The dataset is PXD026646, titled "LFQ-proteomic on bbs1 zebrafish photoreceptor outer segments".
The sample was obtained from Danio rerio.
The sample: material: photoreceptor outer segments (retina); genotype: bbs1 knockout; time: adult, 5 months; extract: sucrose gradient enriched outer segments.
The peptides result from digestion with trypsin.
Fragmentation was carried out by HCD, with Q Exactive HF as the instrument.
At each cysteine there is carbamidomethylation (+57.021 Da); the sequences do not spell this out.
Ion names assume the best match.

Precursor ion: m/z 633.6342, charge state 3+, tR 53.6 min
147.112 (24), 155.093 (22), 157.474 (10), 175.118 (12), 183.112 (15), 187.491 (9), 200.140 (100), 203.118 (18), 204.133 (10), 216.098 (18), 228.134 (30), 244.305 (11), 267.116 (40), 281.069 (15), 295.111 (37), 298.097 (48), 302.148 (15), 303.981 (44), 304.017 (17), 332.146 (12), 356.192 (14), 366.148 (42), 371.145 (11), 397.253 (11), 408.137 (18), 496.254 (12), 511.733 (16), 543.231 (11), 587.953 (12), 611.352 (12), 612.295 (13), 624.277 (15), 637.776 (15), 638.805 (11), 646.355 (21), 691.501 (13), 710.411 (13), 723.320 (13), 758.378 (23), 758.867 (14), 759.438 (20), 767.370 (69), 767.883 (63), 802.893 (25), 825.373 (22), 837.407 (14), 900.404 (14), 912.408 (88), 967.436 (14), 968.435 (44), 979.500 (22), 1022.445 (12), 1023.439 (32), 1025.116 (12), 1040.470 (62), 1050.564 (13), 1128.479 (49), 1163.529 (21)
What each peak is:
147.112: y1 +K
397.253: y3 +HL
611.352: y5 +VD
710.411: y6 +V
767.370: y13++
802.893: y14++ +A
295.111: b2 +M(ox)F
366.148: b3 +A
758.378: y13-H2O++
758.867: y13-NH3++
302.148: b3-CH4SO
267.116: a2
612.295: parent-CH4SO+++
Peptide candidates:
- M(ox)FAPNTDQMHVVDHLK 0.90
PTMs: oxidation on M1
Calculated mass: 1897.8815 Da
Mass error: -0.4 ppm
Share of listed intensity explained: 24%
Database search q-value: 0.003
Observed mass: 1897.881 Da